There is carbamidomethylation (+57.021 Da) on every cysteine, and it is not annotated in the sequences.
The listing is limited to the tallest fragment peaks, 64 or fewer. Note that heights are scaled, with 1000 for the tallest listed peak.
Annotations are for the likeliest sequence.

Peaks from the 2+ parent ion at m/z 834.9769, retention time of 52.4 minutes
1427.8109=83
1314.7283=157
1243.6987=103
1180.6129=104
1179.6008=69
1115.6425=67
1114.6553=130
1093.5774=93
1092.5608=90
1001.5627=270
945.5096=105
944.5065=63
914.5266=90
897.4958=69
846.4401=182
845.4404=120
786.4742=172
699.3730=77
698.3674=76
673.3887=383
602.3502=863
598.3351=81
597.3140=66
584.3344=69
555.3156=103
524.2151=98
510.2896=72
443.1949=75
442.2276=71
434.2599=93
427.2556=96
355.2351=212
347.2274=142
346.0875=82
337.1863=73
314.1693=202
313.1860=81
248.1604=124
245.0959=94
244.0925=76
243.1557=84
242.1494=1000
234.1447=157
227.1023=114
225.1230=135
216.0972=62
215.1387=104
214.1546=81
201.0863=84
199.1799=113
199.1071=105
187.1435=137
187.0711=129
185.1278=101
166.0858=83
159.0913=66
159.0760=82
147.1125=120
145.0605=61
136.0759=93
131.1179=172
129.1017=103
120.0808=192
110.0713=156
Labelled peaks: [(147.1125, "y_1"), (248.1604, "y_2"), (347.2274, "y_3"), (434.2599, "y_4"), (602.3502, "y_6"), (673.3887, "y_7"), (786.4742, "y_8"), (914.5266, "y_9"), (1001.5627, "y_10"), (1114.6553, "y_11"), (1243.6987, "y_12"), (1314.7283, "y_13"), (1427.8109, "y_14"), (242.1494, "b_2"), (355.2351, "b_3"), (555.3156, "b_5"), (129.1017, "y_1-H2O"), (584.3344, "y_6-H2O"), (897.4958, "y_9-NH3"), (225.1230, "b_2-NH3"), (214.1546, "a_2"), (159.0760, "AS internal"), (185.1278, "IA internal"), (201.0863, "AE internal"), (216.0972, "SQ internal"), (313.1860, "QIA internal"), (314.1693, "IAE internal"), (427.2556, "IAEL internal"), (442.2276, "QIAE internal")]
Best match: IQIAELSQLAPASVTK (99%)
Modifications: none
Formula: C74H129N19O24
Calculated mass: 1667.9458 Da
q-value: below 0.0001
Precursor neutral mass: 1667.939 Da
Residues the ladder does not order: I1-Q2, P11-A12

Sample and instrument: The digestion used trypsin. Instrument: Q Exactive, HCD.